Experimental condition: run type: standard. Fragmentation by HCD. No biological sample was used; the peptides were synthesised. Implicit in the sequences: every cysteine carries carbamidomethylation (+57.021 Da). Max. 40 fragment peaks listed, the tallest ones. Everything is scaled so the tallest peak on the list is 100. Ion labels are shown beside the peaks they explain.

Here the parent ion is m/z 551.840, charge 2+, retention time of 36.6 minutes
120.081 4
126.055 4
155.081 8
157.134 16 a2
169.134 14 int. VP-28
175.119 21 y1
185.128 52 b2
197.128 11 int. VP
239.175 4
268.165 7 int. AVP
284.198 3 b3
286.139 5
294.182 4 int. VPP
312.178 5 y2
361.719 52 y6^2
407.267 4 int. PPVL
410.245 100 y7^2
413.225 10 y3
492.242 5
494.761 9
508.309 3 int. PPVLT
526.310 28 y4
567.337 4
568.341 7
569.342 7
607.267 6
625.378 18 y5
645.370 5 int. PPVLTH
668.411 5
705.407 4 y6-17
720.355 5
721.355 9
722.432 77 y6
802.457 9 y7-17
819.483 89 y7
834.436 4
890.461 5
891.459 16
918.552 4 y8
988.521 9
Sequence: LAVPPVLTHR (99%)
Monoisotopic mass: 1101.6659 Da; Measured neutral mass: 1101.665 Da